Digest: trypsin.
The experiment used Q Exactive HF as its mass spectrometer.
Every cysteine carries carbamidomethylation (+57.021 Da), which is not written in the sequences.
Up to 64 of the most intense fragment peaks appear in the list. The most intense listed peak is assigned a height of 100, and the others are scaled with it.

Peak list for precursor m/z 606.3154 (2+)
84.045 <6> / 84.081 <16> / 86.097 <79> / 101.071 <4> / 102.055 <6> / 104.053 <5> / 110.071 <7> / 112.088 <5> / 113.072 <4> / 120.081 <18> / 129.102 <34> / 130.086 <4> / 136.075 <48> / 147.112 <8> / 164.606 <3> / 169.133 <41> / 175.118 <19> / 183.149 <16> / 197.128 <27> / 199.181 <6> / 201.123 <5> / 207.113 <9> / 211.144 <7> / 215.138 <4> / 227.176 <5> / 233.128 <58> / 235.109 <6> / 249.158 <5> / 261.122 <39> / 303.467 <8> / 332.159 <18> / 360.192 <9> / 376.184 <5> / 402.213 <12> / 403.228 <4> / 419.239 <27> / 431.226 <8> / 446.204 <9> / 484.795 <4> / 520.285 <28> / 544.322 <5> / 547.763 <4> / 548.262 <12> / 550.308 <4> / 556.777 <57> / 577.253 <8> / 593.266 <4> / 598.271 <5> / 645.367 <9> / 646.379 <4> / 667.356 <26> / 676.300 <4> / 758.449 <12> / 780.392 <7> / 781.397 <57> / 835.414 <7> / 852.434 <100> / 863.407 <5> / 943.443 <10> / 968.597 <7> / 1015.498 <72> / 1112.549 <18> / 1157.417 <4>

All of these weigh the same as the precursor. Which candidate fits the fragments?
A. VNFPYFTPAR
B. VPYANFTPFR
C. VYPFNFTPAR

Choice B, VPYANFTPFR.

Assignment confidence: very strong, 99%
Peak annotations: 112.088 (imm(R-NH3)); 120.081 (imm(F)); 136.075 (imm(Y)); 169.133 (a2); 175.118 (y1); 197.128 (b2); 207.113 (internal YA-CO); 233.128 (internal PY-CO); 235.109 (internal YA); 261.122 (internal PY); 332.159 (internal PYA); 360.192 (b3); 402.213 (y3-NH3); 419.239 (y3); 431.226 (b4); 446.204 (internal PYAN); 520.285 (y4); 548.262 (y9-NH3^2+); 556.777 (y9^2+); 593.266 (internal PYANF); 667.356 (y5); 781.397 (y6); 835.414 (y7-NH3); 852.434 (y7); 1015.498 (y8); 1112.549 (y9)